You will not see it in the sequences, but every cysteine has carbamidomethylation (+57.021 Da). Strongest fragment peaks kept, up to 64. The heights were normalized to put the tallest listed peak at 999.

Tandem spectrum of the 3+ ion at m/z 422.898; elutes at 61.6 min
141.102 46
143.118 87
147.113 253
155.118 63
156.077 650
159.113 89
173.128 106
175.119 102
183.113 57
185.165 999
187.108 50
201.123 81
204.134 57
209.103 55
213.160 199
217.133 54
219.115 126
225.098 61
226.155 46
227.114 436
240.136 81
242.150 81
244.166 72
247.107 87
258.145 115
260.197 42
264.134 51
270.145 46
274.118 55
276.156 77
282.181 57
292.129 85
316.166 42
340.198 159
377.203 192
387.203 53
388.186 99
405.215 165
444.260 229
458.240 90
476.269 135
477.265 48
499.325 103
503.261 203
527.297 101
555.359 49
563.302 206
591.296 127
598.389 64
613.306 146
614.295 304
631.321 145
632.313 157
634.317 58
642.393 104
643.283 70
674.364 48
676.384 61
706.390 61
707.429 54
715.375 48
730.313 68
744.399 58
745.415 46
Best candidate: KPFAM[Oxidation]ISVTEK [0.99]
Chemical formula: C57H95N13O17S | Calculated mass: 1265.6690 Da | From protein: N-fatty-acyl-amino acid synthase/hydrolase PM20D1 (Pm20d1, A6IC31) | Protein positions: 233-243 | Observed mass: 1265.672 Da | Residues the ladder does not order: K1-P2, F3-A4
Interpreted peaks:
* 147.113 = y1
* 226.155 = b2
* 258.145 = y2-H2O
* 276.156 = y2
* 377.203 = y3
* 387.203 = b7-H2O 2+
* 444.260 = b4
* 476.269 = y4
* 527.297 = b5-CH4SO
* 563.302 = y5
* 591.296 = b5
* 676.384 = y6

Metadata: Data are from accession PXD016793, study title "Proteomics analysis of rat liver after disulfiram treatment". In terms of species, the sample is from Rattus norvegicus. The study asks how long-term dietary disulfiram changes the liver proteome in relation to its anti-obesity effects. Male Sprague-Dawley rats were fed standard diet alone or supplemented with a low or high dose of disulfiram for 12 weeks (8 per group). Livers were analysed by label-free proteomics. Conditions of this sample: strain: Sprague-Dawley; material: liver; treatment: none (standard diet alone); dose: 0 mg/kg body weight; medium: standard diet; time: 12 weeks. Enzyme used for proteolysis: trypsin. MS instrument: Q Exactive | fragmentation: HCD.